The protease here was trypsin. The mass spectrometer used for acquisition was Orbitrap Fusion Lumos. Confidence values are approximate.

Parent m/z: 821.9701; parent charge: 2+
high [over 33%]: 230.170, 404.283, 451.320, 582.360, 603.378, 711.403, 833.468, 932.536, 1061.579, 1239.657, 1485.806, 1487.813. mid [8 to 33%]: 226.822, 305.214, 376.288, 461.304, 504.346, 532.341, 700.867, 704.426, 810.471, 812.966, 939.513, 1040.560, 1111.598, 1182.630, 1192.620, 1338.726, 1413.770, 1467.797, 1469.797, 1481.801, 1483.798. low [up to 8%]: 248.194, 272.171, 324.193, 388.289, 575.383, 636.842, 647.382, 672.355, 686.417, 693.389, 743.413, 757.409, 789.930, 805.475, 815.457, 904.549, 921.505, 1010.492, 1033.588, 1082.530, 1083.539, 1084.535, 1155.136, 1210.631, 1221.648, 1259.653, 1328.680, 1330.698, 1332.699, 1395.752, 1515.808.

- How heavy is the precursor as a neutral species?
  1641.926 Da, calculated as (m/z − 1.00728) × 2.

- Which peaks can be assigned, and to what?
  b1 (404.283), b6 (833.468), y9 (1239.657), b8 (1061.579), y1 (451.320), y2 (582.360), y3 (711.403), b4 (603.378), b7 (932.536), b3 (532.341), tag ion (305.214), a1 (376.288), y4 (810.471), y6 (1040.560), b2 (461.304), b5 (704.426), y7 (1111.598), b9 (1192.620), precursor-H2O^2 (812.966), y5 (939.513), a3 (504.346), y8 (1182.630), b6-H2O (815.457), a6 (805.475), y3-H2O (693.389), a4 (575.383), y9-H2O (1221.648), y5-H2O (921.505), b5-H2O (686.417), a8 (1033.588)

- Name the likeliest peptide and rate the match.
  1. [+304.2071]-VGAATEVEMK[+304.2071], almost certain